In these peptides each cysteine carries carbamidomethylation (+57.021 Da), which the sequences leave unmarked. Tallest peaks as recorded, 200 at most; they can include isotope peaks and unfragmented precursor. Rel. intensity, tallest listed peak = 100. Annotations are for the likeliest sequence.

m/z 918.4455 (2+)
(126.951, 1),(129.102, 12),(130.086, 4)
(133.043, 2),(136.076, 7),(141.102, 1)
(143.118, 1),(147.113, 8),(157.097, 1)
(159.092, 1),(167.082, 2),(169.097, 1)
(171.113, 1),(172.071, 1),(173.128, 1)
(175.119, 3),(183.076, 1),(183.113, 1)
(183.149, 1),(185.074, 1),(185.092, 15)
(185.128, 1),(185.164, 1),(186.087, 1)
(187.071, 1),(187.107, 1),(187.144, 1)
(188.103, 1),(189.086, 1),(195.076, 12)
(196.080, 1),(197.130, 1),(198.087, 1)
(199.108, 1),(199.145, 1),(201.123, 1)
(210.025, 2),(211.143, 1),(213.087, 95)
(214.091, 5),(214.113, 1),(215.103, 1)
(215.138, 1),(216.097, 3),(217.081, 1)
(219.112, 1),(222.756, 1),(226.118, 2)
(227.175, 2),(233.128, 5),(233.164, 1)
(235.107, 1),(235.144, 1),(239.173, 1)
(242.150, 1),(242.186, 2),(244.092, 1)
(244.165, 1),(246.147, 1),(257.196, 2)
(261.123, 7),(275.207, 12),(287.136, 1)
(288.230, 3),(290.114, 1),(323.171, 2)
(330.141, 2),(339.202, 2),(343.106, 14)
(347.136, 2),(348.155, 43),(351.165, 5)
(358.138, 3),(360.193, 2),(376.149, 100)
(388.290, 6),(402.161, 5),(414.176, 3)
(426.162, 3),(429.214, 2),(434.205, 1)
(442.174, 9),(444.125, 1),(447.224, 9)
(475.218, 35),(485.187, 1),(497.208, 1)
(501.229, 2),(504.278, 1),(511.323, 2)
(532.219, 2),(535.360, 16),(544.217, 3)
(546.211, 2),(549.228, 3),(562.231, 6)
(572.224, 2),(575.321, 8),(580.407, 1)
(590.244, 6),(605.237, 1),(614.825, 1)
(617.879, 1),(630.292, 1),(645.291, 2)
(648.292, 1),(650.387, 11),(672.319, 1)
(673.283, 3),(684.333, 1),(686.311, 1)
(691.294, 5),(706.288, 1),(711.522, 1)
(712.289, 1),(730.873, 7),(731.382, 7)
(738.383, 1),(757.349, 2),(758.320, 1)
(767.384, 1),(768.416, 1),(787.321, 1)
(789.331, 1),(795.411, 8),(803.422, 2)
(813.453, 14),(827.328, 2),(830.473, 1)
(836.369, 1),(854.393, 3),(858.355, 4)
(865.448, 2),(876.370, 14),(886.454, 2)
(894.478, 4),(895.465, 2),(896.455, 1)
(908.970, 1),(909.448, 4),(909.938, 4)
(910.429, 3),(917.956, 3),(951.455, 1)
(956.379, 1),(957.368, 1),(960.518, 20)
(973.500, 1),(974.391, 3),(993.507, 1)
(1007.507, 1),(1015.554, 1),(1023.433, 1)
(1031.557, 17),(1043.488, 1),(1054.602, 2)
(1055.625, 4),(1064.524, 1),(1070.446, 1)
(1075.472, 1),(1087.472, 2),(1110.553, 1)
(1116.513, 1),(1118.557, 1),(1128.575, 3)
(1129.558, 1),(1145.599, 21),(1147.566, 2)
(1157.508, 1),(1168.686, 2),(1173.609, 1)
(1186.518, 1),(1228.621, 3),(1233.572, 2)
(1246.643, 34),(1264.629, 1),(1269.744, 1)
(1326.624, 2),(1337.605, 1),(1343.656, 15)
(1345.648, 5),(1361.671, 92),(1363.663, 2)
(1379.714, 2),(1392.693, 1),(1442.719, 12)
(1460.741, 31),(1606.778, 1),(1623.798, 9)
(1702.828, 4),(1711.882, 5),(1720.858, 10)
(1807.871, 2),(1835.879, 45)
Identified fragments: 376.149 -> b3, 213.087 -> b2, 1361.671 -> y11, 1835.879 -> parent, 348.155 -> a3, 475.218 -> b4, 1246.643 -> y10, 1460.741 -> y12, 1145.599 -> y9, 960.518 -> y7, 1031.557 -> y8, 535.360 -> y4, 1343.656 -> y11-H2O, 185.092 -> a2, 813.453 -> y6, 876.370 -> b8, 1442.719 -> y12-H2O, 129.102 -> y1-H2O, 275.207 -> y2, 195.076 -> b2-H2O, 650.387 -> y5, 1720.858 -> y14, 1623.798 -> y13, 447.224 -> a4, 147.113 -> y1, 136.076 -> imm(Y), 731.382 -> y12++ isotope, 261.123 -> internal-PY, 730.873 -> y12++, 590.244 -> b5, 388.290 -> y3, 691.294 -> b6, 233.128 -> internal-PY-CO, 402.161 -> internal-DTNA, 214.091 -> b2 isotope, 909.448 -> parent-H2O++, 909.938 -> parent-NH3++, 858.355 -> b8-H2O, 130.086 -> y1-NH3, 358.138 -> b3-H2O, 426.162 -> internal-FYD, 673.283 -> b6-H2O, 216.097 -> internal-TN, 1128.575 -> y9-NH3, 360.193 -> internal-PYV, 257.196 -> y2-H2O, 242.186 -> internal-LK, 287.136 -> internal-TNA, 186.087 -> internal-NA, 1606.778 -> y13-NH3, 215.103 -> internal-VD, 787.321 -> b7-H2O, 434.205 -> internal-TNAF, 504.278 -> internal-DFLK, 1023.433 -> b9, 187.107 -> internal-VD-CO, 614.825 -> y10-H2O++, 219.112 -> internal-AF, 217.081 -> internal-DT, 196.080 -> b2-H2O isotope, 198.087 -> internal-TN-H2O, 188.103 -> internal-TN-CO, 189.086 -> internal-DT-CO
Call: [+27.9949]-SPYVDTNAFYDFLKK (0.85); else S[+27.9949]PYVDTNAFYDFLKK (0.05)
These differ only in where the modification sits.
Error: -0.7 ppm; Matched intensity: 79%; Bond coverage: 14 of 14; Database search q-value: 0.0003; Measured neutral mass: 1834.876 Da

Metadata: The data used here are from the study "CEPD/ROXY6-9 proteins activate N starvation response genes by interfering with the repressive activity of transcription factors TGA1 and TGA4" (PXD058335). The specimen is from Arabidopsis thaliana. Recorded for this sample: strain: Col-0; material: root; treatment: biotin 150 µM, 1 h; extract: streptavidin pull-down of biotinylated proteins. Digestion was done with trypsin. MS/MS acquired on Q Exactive HF. Note that fragments of known charge are reported as if singly charged.